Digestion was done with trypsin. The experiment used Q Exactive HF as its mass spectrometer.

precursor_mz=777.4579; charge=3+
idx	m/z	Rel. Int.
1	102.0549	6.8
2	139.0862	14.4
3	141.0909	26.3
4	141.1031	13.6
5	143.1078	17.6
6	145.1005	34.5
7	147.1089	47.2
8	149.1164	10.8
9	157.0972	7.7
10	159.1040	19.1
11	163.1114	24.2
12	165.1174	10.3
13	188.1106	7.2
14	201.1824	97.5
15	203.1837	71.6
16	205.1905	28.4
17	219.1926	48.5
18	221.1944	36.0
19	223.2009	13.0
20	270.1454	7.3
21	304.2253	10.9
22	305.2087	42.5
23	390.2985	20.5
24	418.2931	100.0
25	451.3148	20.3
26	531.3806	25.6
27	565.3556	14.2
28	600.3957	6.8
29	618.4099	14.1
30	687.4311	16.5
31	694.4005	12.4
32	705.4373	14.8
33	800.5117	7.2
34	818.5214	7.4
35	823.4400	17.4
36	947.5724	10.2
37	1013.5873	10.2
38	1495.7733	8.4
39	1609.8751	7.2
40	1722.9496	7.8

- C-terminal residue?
  Lysine (K)

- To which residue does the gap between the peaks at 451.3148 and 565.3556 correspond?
  The spacing comes out at 114.0408. That corresponds to asparagine (N), residue mass 114.0429.

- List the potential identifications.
  * [iTRAQ8plex]-IISSIEQK[iTRAQ8plex]EENK[iTRAQ8plex] | secure, 99%

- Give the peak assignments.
    451.31 y1+ +K[iTRAQ8plex]
  565.36 y2+ +N
  694.40 y3+ +E
  823.44 y4+ +E
  418.29 b1+ +[iTRAQ8plex]-I
  531.38 b2+ +I
  618.41 b3+ +S
  705.44 b4+ +S
  818.52 b5+ +I
  947.57 b6+ +E
  600.40 b3-H2O+
  687.43 b4-H2O+
  800.51 b5-H2O+
  390.30 a1+
  102.05 imm. E
  305.21 cleaved tag